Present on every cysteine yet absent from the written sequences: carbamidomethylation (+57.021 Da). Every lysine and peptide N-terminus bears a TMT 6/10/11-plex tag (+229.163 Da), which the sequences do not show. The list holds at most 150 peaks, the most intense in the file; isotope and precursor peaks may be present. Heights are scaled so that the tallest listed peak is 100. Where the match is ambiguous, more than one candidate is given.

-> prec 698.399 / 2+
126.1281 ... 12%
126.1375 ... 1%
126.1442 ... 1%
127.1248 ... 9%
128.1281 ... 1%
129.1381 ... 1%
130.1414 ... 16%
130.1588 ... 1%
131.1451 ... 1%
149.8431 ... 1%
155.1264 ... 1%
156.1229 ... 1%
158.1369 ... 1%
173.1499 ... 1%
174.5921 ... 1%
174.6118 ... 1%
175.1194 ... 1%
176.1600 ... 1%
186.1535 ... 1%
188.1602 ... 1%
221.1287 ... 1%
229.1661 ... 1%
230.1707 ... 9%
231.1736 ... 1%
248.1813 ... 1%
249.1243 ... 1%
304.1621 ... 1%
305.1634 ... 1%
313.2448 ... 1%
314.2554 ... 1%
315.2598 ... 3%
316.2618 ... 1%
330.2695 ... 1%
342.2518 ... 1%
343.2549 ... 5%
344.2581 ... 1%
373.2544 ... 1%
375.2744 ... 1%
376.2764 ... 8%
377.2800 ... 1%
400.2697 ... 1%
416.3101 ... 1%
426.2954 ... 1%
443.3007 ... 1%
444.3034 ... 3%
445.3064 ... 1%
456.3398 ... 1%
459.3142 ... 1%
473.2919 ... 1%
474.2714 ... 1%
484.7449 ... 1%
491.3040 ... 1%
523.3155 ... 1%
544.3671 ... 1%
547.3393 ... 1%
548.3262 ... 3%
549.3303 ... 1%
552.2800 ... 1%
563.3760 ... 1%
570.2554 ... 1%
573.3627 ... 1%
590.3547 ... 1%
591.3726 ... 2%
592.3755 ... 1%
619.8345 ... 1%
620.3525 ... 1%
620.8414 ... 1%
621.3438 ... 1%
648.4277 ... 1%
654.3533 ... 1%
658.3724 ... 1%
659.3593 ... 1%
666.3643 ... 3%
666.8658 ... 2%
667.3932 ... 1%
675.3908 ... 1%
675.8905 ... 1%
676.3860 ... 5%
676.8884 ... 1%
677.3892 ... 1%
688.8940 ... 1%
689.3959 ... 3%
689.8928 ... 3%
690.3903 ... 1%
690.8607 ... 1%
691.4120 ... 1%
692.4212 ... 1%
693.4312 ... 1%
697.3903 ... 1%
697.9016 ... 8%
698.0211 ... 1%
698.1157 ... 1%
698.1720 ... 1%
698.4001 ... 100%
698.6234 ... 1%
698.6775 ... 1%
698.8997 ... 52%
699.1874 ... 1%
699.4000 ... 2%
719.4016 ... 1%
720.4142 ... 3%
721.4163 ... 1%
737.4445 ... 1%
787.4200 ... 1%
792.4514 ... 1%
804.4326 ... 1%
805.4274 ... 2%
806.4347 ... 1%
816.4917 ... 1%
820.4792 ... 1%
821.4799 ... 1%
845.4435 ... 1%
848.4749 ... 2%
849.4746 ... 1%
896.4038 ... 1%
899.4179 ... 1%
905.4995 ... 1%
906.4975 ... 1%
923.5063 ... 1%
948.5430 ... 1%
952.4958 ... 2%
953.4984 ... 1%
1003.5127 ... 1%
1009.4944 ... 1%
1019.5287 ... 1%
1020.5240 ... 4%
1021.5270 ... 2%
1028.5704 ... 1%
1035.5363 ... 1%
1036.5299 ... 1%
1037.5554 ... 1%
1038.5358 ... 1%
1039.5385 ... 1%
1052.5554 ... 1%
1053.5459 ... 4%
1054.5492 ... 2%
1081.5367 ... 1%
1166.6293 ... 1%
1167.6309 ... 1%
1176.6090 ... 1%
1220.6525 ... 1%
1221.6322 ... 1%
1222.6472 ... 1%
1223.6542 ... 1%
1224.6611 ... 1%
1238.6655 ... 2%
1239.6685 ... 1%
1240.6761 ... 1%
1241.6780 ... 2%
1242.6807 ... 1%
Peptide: LTFEQGDK
Probability: 99%
Modifications: only the fixed ones
Molecular formula: C57[13C]8H104N12[15N]2O19
Intensity explained: 86%
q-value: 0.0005
Protein's organism: Chlamydomonas reinhardtii
Precursor neutral mass: 1394.783 Da
Stretches of unproven order: none
Peak labels: prec²⁺ 698.4001, prec²⁺ isotope 698.8997, reporter 130.1414, reporter 126.1281, reporter 127.1248, whole tag 230.1707, y1 376.2764, b1 343.2549, y4 676.3860, y7 1053.5459, b7 1020.5240, b4 720.4142, b2 444.3034, y3 548.3262, prec-H2O²⁺ 689.3959, prec-H2O²⁺ isotope 689.8928, a1 315.2598, y6 952.4958, y5 805.4274, b3 591.3726, y7 isotope 1054.5492, b5 848.4749, b7 isotope 1021.5270, prec²⁺ 2nd isotope 699.4000, prec-H2O²⁺ 2nd isotope 690.3903, a4 692.4212, b4 isotope 721.4163, y1 isotope 377.2800, y2 491.3040, y6 isotope 953.4984, y4-NH3 659.3593, reporter 129.1381, a3 563.3760, y4 isotope 677.3892, b6 905.4995, y3 isotope 549.3303, b5 isotope 849.4746, b1 isotope 344.2581, y5 isotope 806.4347, reporter 131.1451, a5 820.4792, reporter 128.1281, b2 isotope 445.3064, whole tag isotope 231.1736, a2 416.3101, y5-H2O 787.4200, b3-H2O 573.3627, b3 isotope 592.3755, y4-H2O 658.3724, b2-H2O 426.2954, a1 isotope 316.2618, y7-H2O 1035.5363, int TF 249.1243, a5 isotope 821.4799, b6 isotope 906.4975, int TF-CO 221.1287, y2-H2O 473.2919

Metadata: Biological source: Chlamydomonas reinhardtii. Cells grown in TAP or nitrogen-free TAP under continuous light at 25 °C; extracellular vesicles isolated from culture medium and proteins analysed by LC-MS/MS on an Orbitrap Fusion. Sample conditions: material: extracellular vesicles from culture medium. For digestion, trypsin was used. For these measurements the instrument was Orbitrap Fusion and fragmentation was done by HCD.